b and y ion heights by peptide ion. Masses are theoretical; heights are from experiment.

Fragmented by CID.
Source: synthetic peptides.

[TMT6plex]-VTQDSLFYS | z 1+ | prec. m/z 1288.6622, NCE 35
[430.286, 2] [b2]
[558.345, 5] [b3]
[673.372, 49] [b4]
[760.404, 26] [b5]
[873.488, 53] [b6]
[960.431, 1] [y8]
[1020.556, 100] [b7]
[1183.620, 91] [b8]

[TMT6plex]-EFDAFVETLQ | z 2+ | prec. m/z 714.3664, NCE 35
[260.160, 7] [y2]
[361.208, 14] [y3]
[490.251, 29] [y4]
[589.319, 14] [y5]
[692.345, 43] [b4]
[839.414, 36] [b5]
[938.482, 50] [b6]
[1067.525, 43] [b7]
[1168.572, 29] [b8]
[1281.656, 100] [b9]

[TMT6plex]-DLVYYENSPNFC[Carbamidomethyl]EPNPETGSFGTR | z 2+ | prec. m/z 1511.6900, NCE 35
[458.281, 17] [b2]
[480.257, 2] [y4]
[557.350, 35] [b3]
[567.289, 2] [y5]
[624.310, 7] [y6]
[720.413, 41] [b4]
[725.358, 21] [y7]
[726.315, 7] [y13++]
[854.400, 2] [y8]
[856.870, 5] [y15++]
[883.476, 29] [b5]
[905.397, 1] [y16++]
[951.453, 39] [y9]
[1012.519, 40] [b6]
[1065.496, 4] [y10]
[1126.562, 37] [b7]
[1151.987, 3] [y20++]
[1162.549, 100] [y11]
[1213.594, 48] [b8]
[1233.519, 1] [y21++]
[1283.053, 1] [y22++]
[1291.591, 19] [y12]
[1310.647, 1] [b9]
[1339.595, 1] [y23++]
[1424.690, 13] [b10]
[1451.622, 20] [y13]
[1571.758, 10] [b11]
[1598.690, 11] [y14]
[1712.733, 4] [y15]
[1731.789, 8] [b12]
[1809.786, 51] [y16]
[1860.831, 28] [b13]
[1896.818, 16] [y17]
[1957.884, 1] [b14]

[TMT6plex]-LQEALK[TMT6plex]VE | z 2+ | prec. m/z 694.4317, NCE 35
[343.254, 20] [b1]
[471.313, 14] [b2]
[571.371, 19] [b6++]
[600.355, 21] [b3]
[604.387, 14] [y3]
[620.905, 100] [b7++]
[671.393, 14] [b4]
[717.471, 9] [y4]
[784.477, 9] [b5]
[788.508, 17] [y5]
[917.551, 9] [y6]
[1045.609, 9] [y7]

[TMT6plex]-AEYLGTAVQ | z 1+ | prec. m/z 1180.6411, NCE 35
[430.250, 52] [b2]
[588.335, 7] [y6]
[593.313, 56] [b3]
[706.397, 74] [b4]
[763.419, 33] [b5]
[864.466, 59] [b6]
[935.504, 89] [b7]
[1034.572, 100] [b8]

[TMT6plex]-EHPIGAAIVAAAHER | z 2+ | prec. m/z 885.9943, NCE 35
[304.162, 2] [y2]
[359.213, 18] [b1]
[433.746, 2] [y8++]
[441.220, 2] [y3]
[453.256, 1] [b7++]
[469.264, 3] [y9++]
[496.272, 39] [b2]
[509.798, 2] [b8++]
[512.258, 3] [y4]
[559.332, 1] [b9++]
[583.295, 5] [y5]
[589.836, 2] [y12++]
[593.324, 5] [b3]
[594.851, 1] [b10++]
[630.369, 2] [b11++]
[638.362, 6] [y13++]
[654.332, 8] [y6]
[665.888, 2] [b12++]
[706.409, 8] [b4]
[706.891, 11] [y14++]
[734.417, 3] [b13++]
[753.400, 12] [y7]
[763.430, 8] [b5]
[798.938, 14] [b14++]
[834.467, 9] [b6]
[866.484, 11] [y8]
[905.504, 6] [b7]
[937.521, 8] [y9]
[1008.559, 7] [y10]
[1018.588, 5] [b8]
[1065.580, 24] [y11]
[1117.657, 6] [b9]
[1178.664, 6] [y12]
[1188.694, 7] [b10]
[1259.731, 7] [b11]
[1275.717, 100] [y13]
[1330.768, 4] [b12]
[1412.776, 19] [y14]
[1467.827, 2] [b13]
[1596.870, 13] [b14]

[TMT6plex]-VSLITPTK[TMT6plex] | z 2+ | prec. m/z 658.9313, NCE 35
[329.239, 32] [b1]
[376.276, 26] [y1]
[394.758, 2] [y5++]
[416.271, 26] [b2]
[477.323, 6] [y2]
[494.816, 26] [y7++]
[529.355, 49] [b3]
[574.376, 100] [y3]
[642.439, 76] [b4]
[675.424, 77] [y4]
[743.486, 58] [b5]
[788.508, 43] [y5]
[901.592, 14] [y6]
[941.587, 9] [b7]
[988.624, 64] [y7]

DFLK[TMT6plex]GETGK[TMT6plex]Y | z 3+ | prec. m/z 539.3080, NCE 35
[182.081, 7] [y1]
[263.103, 20] [b2]
[349.208, 22] [y4++]
[367.226, 25] [b4++]
[376.187, 24] [b3]
[395.737, 15] [b5++]
[413.729, 3] [y5++]
[442.240, 12] [y6++]
[460.258, 100] [b6++]
[510.782, 42] [b7++]
[596.361, 46] [y3]
[620.869, 47] [y7++]
[677.411, 17] [y8++]
[697.408, 81] [y4]
[717.922, 8] [b9++]
[733.445, 15] [b4]
[790.466, 3] [b5]
[826.451, 3] [y5]
[883.472, 10] [y6]
[919.509, 10] [b6]

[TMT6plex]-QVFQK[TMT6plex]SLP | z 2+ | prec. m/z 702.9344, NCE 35
[316.187, 3] [y3]
[358.229, 76] [b1]
[457.297, 70] [b2]
[474.789, 100] [y6++]
[524.324, 6] [y7++]
[545.345, 6] [b5++]
[588.861, 18] [b6++]
[604.366, 52] [b3]
[673.445, 67] [y4]
[732.424, 61] [b4]
[801.503, 45] [y5]
[948.572, 88] [y6]
[1047.640, 61] [y7]
[1176.714, 12] [b6]

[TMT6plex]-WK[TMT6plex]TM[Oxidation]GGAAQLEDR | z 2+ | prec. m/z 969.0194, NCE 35
[290.146, 22] [y2]
[416.250, 15] [b1]
[419.188, 7] [y3]
[532.273, 17] [y4]
[603.839, 2] [b7++]
[639.357, 4] [b8++]
[660.331, 11] [y5]
[703.387, 15] [b9++]
[731.368, 20] [y6]
[759.929, 13] [b10++]
[761.398, 15] [y12++]
[773.507, 50] [b2]
[802.405, 11] [y7]
[824.450, 17] [b11++]
[859.427, 85] [y8]
[874.555, 33] [b3]
[881.964, 72] [b12++]
[916.448, 57] [y9]
[1021.591, 9] [b4]
[1063.484, 11] [y10]
[1078.612, 7] [b5]
[1135.633, 7] [b6]
[1164.531, 22] [y11]
[1206.671, 11] [b7]
[1277.708, 9] [b8]
[1405.766, 9] [b9]
[1518.850, 7] [b10]
[1521.789, 11] [y12]
[1647.893, 30] [b11]
[1762.920, 100] [b12]

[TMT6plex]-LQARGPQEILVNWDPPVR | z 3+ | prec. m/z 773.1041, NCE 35
[468.293, 79] [y4]
[555.317, 3] [b8++]
[611.859, 2] [b9++]
[668.401, 4] [b10++]
[669.364, 3] [y11++]
[717.935, 5] [b11++]
[755.473, 2] [b5]
[774.957, 1] [b12++]
[867.996, 2] [b13++]
[925.510, 100] [b14++]
[988.029, 1] [y17++]

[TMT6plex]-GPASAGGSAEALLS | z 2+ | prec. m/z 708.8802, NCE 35
[455.282, 33] [b3]
[542.314, 33] [b4]
[613.351, 67] [b5]
[690.367, 100] [y7]
[1014.505, 33] [b10]
[1085.542, 100] [b11]
[1198.627, 67] [b12]

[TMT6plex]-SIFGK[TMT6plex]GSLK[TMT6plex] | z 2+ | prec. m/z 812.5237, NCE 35
[317.202, 25] [b1]
[376.276, 76] [y1]
[430.286, 35] [b2]
[489.360, 21] [y2]
[495.839, 6] [y5++]
[496.321, 10] [b5++]
[524.831, 27] [b6++]
[568.347, 14] [b7++]
[576.392, 19] [y3]
[577.355, 51] [b3]
[597.884, 51] [y7++]
[624.889, 24] [b8++]
[633.413, 100] [y4]
[634.376, 34] [b4]
[654.426, 58] [y8++]
[990.671, 22] [y5]
[991.634, 65] [b5]
[1047.693, 86] [y6]
[1048.656, 46] [b6]
[1135.688, 24] [b7]
[1194.761, 68] [y7]
[1248.772, 51] [b8]
[1307.845, 17] [y8]

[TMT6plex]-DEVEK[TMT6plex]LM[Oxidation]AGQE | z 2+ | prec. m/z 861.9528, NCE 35
[333.140, 1] [y3]
[345.197, 54] [b1]
[404.178, 5] [y4]
[474.240, 29] [b2]
[530.308, 28] [b5++]
[551.213, 5] [y5]
[573.308, 38] [b3]
[586.850, 55] [b6++]
[660.368, 58] [b7++]
[664.297, 72] [y6]
[695.886, 54] [b8++]
[702.351, 55] [b4]
[724.397, 38] [b9++]
[788.426, 100] [b10++]
[1021.555, 24] [y7]
[1059.609, 22] [b5]
[1150.598, 12] [y8]
[1172.693, 32] [b6]
[1249.666, 13] [y9]
[1319.728, 4] [b7]
[1378.708, 30] [y10]
[1390.765, 1] [b8]
[1447.787, 4] [b9]